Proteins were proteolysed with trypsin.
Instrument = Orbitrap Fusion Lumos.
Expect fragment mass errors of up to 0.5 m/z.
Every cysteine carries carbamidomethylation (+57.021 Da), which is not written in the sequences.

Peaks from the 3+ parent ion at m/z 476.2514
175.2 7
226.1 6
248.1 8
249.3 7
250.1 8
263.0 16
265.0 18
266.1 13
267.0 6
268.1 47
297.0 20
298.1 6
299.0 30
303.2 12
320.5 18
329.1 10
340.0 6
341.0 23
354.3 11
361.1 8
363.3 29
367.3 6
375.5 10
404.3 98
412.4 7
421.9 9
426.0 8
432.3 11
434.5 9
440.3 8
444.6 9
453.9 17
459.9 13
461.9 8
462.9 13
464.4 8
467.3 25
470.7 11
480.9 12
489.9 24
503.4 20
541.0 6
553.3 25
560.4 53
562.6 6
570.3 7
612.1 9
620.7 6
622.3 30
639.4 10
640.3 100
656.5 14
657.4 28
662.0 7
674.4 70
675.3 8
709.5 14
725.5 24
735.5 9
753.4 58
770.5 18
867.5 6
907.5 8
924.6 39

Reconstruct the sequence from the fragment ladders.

The precursor, m/z 476.2514 with charge state 3+, has neutral mass 1425.732 Da.

y ladder, starting at 19.018 for water plus a proton, read from the C-terminus:
y1 175.2: +156.2 = R
y2 303.2: +128.0 = K/Q
y3 404.3: +101.1 = T
y? 560.4: +156.1 = a gap that fits R, or G + V (order open)
y? 674.4: +114.0 = N
MH+ minus the last y ion: 752.3 = residues left unassigned

b-ion series, N-terminus onward, starting at 1.007 (a proton):
b? 553.3: +552.3 = residues left unassigned
b? 640.3: +87.0 = S
b? 753.4: +113.1 = L/I
b? 867.5: +114.1 = N
b? 924.6: +57.1 = G

Given the precursor mass, the b ion at 924.6 and the y ion at 404.3 break bonds that are 98.8 apart: V

That gives (552.3 Da)SLNGVT(K/Q)R; these steps do not settle the rest. Leu and Ile weigh the same, so both are written L.

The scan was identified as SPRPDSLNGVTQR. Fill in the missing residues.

The gap of 552.3 is SPRPD, calculated 552.266.
Calculated mass 1425.732 Da; observed 1425.732 Da.

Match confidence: 99%
Matched peaks: 175.2: y1; 303.2: y2; 404.3: y3; 434.5: b8^2; 453.9: b9-18^2; 462.9: b9^2; 503.4: y4 or b10-18^2; 553.3: b5; 560.4: y5; 622.3: y11^2 or b6-18; 640.3: b6; 657.4: y6-17; 674.4: y6; 675.3: y6 iso1; 753.4: b7; 770.5: y7-17; 867.5: b8; 907.5: b9-17; 924.6: b9